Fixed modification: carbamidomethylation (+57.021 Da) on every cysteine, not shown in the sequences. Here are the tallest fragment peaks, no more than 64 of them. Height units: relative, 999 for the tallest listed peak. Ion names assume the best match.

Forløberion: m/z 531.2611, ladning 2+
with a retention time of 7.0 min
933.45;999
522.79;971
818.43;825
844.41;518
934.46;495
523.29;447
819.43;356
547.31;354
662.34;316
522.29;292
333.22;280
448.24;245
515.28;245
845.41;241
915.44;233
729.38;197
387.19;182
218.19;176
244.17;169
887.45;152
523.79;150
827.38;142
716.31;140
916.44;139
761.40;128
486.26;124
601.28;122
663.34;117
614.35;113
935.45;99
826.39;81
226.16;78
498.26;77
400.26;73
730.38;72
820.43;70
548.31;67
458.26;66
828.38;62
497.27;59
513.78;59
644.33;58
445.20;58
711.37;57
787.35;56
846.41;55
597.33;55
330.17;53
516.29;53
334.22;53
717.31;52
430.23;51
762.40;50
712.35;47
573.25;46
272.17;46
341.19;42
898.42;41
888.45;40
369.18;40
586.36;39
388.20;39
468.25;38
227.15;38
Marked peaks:
y2 218.19
y3 333.22
y4 448.24
y5 547.31
y6 662.34
y7 761.40
y8 818.43
y9 933.45
b2 244.17
b4 400.26
b5 515.28
b6 614.35
b7 729.38
b8 844.41
b9 915.44
y4-H2O 430.23
y6-H2O 644.33
b2-H2O 226.16
b5-H2O 497.27
b5-NH3 498.26
b6-NH3 597.33
b7-H2O 711.37
b8-H2O 826.39
b8-NH3 827.38
b9-NH3 898.42
a6 586.36
a9 887.45
precursor-H2O^2+ 522.29
b5 isotope 516.29
y5 isotope 548.31
y6 isotope 663.34
b7 isotope 730.38
y7 isotope 762.40
y8 isotope 819.43
b8-NH3 isotope 828.38
b8 isotope 845.41
y9 isotope 934.46
Candidate peptides:
- KN[Deamidated]GVDVDDAK (90%)
Mods: deamidation on N2; Monoisotopic mass: 1060.5037 Da; Share of listed intensity explained: 70%; Bond coverage: 9 of 9; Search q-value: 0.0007; Organism: Saccharomyces cerevisiae; Measured neutral mass: 1060.508 Da; Stretches of unproven order: none

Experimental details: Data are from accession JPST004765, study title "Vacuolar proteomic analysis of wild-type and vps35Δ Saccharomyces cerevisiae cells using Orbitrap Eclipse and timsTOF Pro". Species of origin: Saccharomyces cerevisiae. Experimental condition: strain: BY4741; material: isolated vacuoles; genotype: vps35 deletion; time: stationary phase. Proteins were proteolysed with trypsin. Low-resolution MS/MS; allow 0.5 m/z on fragment masses.